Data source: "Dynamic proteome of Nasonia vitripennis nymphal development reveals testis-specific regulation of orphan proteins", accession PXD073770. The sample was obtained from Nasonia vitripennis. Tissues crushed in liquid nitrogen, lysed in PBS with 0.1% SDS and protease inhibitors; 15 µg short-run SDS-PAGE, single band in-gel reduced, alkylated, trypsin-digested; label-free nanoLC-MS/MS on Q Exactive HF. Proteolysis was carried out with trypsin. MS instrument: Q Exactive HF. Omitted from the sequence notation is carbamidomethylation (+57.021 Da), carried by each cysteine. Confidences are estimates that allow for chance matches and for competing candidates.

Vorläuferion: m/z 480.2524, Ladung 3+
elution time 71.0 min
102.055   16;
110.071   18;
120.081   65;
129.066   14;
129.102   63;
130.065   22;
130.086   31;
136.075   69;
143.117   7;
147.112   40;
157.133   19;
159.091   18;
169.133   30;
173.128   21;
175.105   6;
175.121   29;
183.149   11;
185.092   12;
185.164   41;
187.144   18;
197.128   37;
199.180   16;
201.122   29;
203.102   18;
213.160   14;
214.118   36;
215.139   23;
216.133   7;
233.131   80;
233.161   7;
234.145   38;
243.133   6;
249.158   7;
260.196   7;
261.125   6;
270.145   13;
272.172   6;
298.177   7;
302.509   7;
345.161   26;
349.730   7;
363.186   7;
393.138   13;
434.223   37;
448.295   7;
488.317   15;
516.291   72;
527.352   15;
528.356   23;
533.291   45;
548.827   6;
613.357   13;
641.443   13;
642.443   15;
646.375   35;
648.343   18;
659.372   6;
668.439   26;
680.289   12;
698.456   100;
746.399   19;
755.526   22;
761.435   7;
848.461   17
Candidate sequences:
1. SSLYNDLLVAESK, 0.98
Elemental formula: C63H103N15O23
Calculated mass: 1437.7351 Da
Error: +0.2 ppm
Bonds covered: 7 of 12
Neutral mass: 1437.735 Da
Order not shown by the fragments: S1-D6
Peak labels: 102.055 (E immonium), 129.102 (y1-H2O), 130.086 (y1-NH3), 136.075 (Y immonium), 147.112 (y1), 216.133 (y2-H2O), 234.145 (y2), 270.145 (b3-H2O), 363.186 (y3), 393.138 (YND internal), 434.223 (y4), 533.291 (y5), 646.375 (y6), 680.289 (b6)